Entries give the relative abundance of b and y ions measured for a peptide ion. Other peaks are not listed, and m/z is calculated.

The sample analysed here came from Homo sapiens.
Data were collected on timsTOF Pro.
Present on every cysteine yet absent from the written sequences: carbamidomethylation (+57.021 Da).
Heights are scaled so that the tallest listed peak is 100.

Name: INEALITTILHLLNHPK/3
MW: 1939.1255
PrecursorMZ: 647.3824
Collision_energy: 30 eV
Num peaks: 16
244.17 58 y2
428.21 94 b4
486.29 35 y8 2+
495.27 27 y4
541.30 83 b5
643.88 100 y11 2+
700.42 26 y12 2+
721.44 23 y6
792.49 13 y14 2+
857.01 91 y15 2+
914.03 47 y16 2+
969.56 83 b9
971.58 12 y8
1185.71 58 y10
1286.76 47 y11
1399.84 26 y12

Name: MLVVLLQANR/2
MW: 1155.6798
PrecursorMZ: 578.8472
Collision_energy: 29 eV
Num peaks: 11
245.13 90 b2
289.16 60 y2
360.20 21 y3
443.27 11 b4
488.26 23 y4
601.34 60 y5
714.43 40 y6
797.50 27 b7
813.49 100 y7
912.56 50 y8
1025.65 23 y9

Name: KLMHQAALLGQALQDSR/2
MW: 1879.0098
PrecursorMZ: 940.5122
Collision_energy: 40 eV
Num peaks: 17
373.23 100 b3
377.18 42 y3
505.24 15 y4
510.29 28 b4
638.34 86 b5
709.38 58 b6
780.42 94 b7
817.42 29 y7
874.44 86 y8
893.50 71 b8
987.52 38 y9
1006.59 18 b9
1100.61 46 y10
1171.64 34 y11
1242.68 14 y12
1370.74 42 y13
1375.79 14 b13

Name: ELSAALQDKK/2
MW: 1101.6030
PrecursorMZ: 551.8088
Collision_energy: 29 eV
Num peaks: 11
243.13 28 b2
275.21 53 y2
390.23 62 y3
472.24 66 b5
518.29 67 y4
585.32 87 b6
631.38 64 y5
702.41 100 y6
773.45 44 y7
828.41 46 b8
860.48 45 y8

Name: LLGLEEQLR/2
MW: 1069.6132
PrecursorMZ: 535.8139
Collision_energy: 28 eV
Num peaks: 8
284.20 61 b3
288.20 70 y2
416.26 57 y3
545.30 63 y4
674.35 61 y5
787.43 37 y6
844.45 100 y7
957.54 35 y8

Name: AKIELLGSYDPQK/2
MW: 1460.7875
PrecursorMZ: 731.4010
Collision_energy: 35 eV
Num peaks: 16
313.22 52 b3
372.22 84 y3
442.27 24 b4
487.25 11 y4
555.35 100 b5
650.31 61 y5
668.43 48 b6
725.46 28 b7
737.35 36 y6
794.37 44 y7
812.49 64 b8
907.45 54 y8
1020.54 27 y9
1090.58 37 b10
1149.58 56 y10
1262.66 88 y11